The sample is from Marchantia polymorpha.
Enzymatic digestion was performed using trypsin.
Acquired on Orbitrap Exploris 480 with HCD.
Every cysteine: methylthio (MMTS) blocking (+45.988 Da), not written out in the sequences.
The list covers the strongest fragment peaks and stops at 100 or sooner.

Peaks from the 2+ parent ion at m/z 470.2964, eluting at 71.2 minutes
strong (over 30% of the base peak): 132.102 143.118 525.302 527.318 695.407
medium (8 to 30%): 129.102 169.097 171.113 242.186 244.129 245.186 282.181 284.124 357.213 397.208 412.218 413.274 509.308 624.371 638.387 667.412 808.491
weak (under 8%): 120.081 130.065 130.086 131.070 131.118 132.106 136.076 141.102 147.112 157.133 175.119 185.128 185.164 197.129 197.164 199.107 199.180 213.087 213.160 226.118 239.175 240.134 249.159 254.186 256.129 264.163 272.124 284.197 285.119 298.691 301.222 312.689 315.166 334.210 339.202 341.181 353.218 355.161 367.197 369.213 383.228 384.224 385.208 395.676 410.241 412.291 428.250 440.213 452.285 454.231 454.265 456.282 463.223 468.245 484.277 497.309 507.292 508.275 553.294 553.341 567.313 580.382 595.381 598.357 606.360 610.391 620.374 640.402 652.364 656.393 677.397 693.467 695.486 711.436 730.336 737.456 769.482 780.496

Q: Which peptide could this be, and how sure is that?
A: AVLKDPAIL
Conf.: 0.99

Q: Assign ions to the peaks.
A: 132.102 y(1), 141.102 PA-CO internal, 143.118 a(2), 157.133 AI-CO internal, 169.097 PA internal, 171.113 b(2), 185.128 AI internal, 185.164 VL-CO internal, 213.087 DP internal, 213.160 VL internal, 242.186 LK internal, 244.129 KD internal, 245.186 y(2), 264.163 b(5) 2+, 282.181 PAI internal, 284.124 DPA internal, 284.197 b(3), 312.689 b(6) 2+, 339.202 b(7)-H2O 2+, 341.181 KDP internal, 357.213 LKD internal, 397.208 DPAI internal, 412.218 KDPA internal, 412.291 b(4), 413.274 y(4), 454.265 LKDP internal, 456.282 VLKD internal, 509.308 b(5)-H2O, 527.318 b(5), 606.360 b(6)-H2O, 624.371 b(6), 638.387 y(6)-H2O, 656.393 y(6), 667.412 a(7), 677.397 b(7)-H2O, 695.407 b(7), 769.482 y(7), 780.496 a(8), 808.491 b(8)

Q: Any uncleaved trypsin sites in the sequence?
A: Cleavage was missed after K4, for a total of 1.